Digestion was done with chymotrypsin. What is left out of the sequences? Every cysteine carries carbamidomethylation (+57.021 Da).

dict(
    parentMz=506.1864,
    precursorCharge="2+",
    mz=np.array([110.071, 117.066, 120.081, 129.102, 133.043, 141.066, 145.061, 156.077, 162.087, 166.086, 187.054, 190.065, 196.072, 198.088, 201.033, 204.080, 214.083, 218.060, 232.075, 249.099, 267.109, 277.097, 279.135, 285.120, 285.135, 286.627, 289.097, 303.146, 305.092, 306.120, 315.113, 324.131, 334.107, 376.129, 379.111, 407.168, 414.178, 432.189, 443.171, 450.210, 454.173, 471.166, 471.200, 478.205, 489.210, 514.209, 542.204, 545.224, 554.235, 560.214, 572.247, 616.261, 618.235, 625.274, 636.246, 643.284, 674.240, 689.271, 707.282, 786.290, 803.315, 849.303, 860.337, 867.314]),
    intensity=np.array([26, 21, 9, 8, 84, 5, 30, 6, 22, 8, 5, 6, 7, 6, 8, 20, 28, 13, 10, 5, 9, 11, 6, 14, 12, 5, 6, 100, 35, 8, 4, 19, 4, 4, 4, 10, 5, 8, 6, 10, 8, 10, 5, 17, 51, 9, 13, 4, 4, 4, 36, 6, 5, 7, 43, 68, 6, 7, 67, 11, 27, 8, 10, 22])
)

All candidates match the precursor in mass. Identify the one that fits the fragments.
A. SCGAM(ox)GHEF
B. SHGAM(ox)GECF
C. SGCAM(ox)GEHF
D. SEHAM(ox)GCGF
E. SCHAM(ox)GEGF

Best fit: C
Series b and y, matched ions: 7 for A, 1 for B, 10 for C, 1 for D and 1 for E.

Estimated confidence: 0.99
Matched peaks: y1 at 166.086; y2 at 303.146; y3 at 432.189; y4 at 489.210; y5 at 636.246; y6 at 707.282; y7 at 867.314; b2 at 145.061; b3 at 305.092; b4 at 376.129; y2-H2O at 285.135; y3-H2O at 414.178; y4-H2O at 471.200; y5-CH4SO at 572.247; y5-H2O at 618.235; y6-CH4SO at 643.284; y6-H2O at 689.271; y7-CH4SO at 803.315; y7-H2O at 849.303; y8-CH4SO at 860.337; a2 at 117.066; a3 at 277.097; int. GC-CO at 190.065; int. CA-CO at 204.080; int. GC at 218.060; int. CA at 232.075; int. EH-H2O at 249.099; int. EH at 267.109; int. GCA at 289.097; int. GEH-H2O at 306.120; int. GEH at 324.131; int. M(ox)GE at 334.107; int. CAM(ox) at 379.111; int. M(ox)GEH at 471.166; imm. H at 110.071; imm. F at 120.081; imm. C(cam) at 133.043